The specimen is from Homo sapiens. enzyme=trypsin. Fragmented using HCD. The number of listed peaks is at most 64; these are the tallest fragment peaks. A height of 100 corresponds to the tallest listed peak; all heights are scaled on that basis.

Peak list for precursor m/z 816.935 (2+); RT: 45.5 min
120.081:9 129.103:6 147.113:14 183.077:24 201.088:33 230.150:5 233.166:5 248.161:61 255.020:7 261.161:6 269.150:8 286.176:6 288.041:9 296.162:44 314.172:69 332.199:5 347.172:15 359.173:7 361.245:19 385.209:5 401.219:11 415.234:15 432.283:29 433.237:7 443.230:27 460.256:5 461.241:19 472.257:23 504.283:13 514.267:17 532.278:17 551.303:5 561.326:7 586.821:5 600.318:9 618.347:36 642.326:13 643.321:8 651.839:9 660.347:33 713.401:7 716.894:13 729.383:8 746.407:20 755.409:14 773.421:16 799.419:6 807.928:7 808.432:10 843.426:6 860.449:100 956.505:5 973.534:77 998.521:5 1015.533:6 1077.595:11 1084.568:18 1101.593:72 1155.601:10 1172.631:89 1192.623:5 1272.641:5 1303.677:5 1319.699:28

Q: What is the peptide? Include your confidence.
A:
1. (+42.01)-SALFAQLNQGEAITK - 0.99

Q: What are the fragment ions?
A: imm. F at 120.081, y1-H2O at 129.103, y1 at 147.113, b2-H2O at 183.077, b2 at 201.088, y2-H2O at 230.150, int LF-CO at 233.166, y2 at 248.161, int LF at 261.161, a3 at 286.176, b3-H2O at 296.162, b3 at 314.172, int ALF at 332.199, int FAQ at 347.172, y3 at 361.245, y4 at 432.283, b4-H2O at 443.230, int LFAQ at 460.256, b4 at 461.241, a5 at 504.283, b5-H2O at 514.267, b5 at 532.278, y10++ at 551.303, y5 at 561.326, y11++ at 586.821, y6 at 618.347, b6-H2O at 642.326, y12-NH3++ at 651.839, y13++ at 716.894, y7-NH3 at 729.383, y7 at 746.407, b7-H2O at 755.409, b7 at 773.421, prec-H2O++ at 807.928, prec-H2O++ isotope at 808.432, y8-NH3 at 843.426, y8 at 860.449, y9-NH3 at 956.505, y9 at 973.534, y10-NH3 at 1084.568, y10 at 1101.593, y11-NH3 at 1155.601, y11 at 1172.631, y12 at 1319.699

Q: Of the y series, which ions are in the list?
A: y1, y2, y3, y4, y5, y6, y7, y8, y9, y10, y11, y12 and y13.

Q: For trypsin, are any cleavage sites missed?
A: There are none.

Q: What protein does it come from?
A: Adenylyl cyclase-associated protein 2 (CAP2, P40123), residues 261 to 275.

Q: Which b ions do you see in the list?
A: b2, b3, b4, b5 and b7.